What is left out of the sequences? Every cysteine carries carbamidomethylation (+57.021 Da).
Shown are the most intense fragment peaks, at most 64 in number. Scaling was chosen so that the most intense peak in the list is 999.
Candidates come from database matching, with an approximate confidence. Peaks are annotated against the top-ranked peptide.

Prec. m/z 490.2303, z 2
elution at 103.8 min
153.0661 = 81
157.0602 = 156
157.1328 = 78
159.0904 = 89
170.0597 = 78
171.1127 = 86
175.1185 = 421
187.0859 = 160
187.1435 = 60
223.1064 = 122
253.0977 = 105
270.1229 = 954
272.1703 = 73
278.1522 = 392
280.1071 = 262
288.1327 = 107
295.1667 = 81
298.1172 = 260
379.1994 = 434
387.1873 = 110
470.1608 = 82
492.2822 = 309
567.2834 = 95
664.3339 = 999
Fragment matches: 278.1522 = y2 +MK | 379.1994 = y3 +T | 492.2822 = y4 +L | 664.3339 = y6 +GD | 298.1172 = b2-H2O | 470.1608 = b4-H2O | 288.1327 = a2 | 387.1873 = int GDLT | 159.0904 = imm. W
Putative peptide: EWGDLTMK (confident)
Molecular formula: C43H66N10O14S | Share of listed intensity explained: 50% | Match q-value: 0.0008 | Protein: 3-methylmercaptopropionyl-CoA dehydrogenase (PA0506, Q9I612) | Species: Pseudomonas aeruginosa | Measured neutral mass: 978.446 Da | Order not shown by the fragments: E1-W2, G3-D4, M7-K8

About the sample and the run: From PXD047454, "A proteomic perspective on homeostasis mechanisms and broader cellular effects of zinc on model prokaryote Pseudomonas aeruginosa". The analysed material came from Pseudomonas aeruginosa PAO1. The sample: material: cells; medium: M9 minimal medium; time: 16 h (mid-log phase). Digestion: trypsin. Tandem mass spectra were obtained on Q Exactive.